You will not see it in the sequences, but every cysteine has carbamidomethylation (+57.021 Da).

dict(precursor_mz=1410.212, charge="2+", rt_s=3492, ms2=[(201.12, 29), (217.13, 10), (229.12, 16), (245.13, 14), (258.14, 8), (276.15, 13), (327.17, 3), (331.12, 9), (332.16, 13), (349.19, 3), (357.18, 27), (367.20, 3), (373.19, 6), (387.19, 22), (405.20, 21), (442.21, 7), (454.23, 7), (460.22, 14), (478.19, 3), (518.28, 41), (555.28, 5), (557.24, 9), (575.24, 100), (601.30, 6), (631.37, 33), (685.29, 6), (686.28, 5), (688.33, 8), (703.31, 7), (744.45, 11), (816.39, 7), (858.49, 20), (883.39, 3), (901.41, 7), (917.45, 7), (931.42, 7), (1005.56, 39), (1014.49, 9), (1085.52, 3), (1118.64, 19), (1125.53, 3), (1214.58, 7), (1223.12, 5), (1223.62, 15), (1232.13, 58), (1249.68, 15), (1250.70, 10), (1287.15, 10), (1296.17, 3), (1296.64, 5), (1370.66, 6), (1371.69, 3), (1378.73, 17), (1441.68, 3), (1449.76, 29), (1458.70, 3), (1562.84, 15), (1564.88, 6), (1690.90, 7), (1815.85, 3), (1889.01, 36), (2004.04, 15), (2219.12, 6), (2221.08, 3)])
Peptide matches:
* DIQPFSQDPTQLAEMIFNLLLEEK - 99%
Molecular formula: C127H199N29O41S
Backbone bonds with an ion: 20 of 23
From protein: Signal transducer and activator of transcription 2 (STAT2, P52630)
Species: Homo sapiens
Order not shown by the fragments: D1-I2, P9-T10, E23-K24
Fragment annotation: a2 201.12, int PF-CO 217.13, b2 229.12, int PF 245.13, y2-H2O 258.14, y2 276.15, int PTQ 327.17, int SQD 331.12, int PFS 332.16, b3 357.18, int QPF 373.19, y3-H2O 387.19, y3 405.20, b4 454.23, int QPFS 460.22, int FSQD 478.19, y4 518.28, int PFSQD 575.24, b5 601.30, y5 631.37, b6 688.33, y6 744.45, b7 816.39, y7 858.49, b8 931.42, y8 1005.56, y9 1118.64, y21-H2O^2 1223.12, y21-NH3^2 1223.62, y21^2 1232.13, y10 1249.68, y22-H2O^2 1287.15, y22^2 1296.17, b12 1370.66, y11 1378.73, b13 1441.68, y12 1449.76, y13 1562.84, y14 1690.90, y16 1889.01, y17 2004.04, y19 2219.12

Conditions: The biological material was derived from Homo sapiens. Proteins were cut into peptides with trypsin. How were the ions fragmented? By HCD.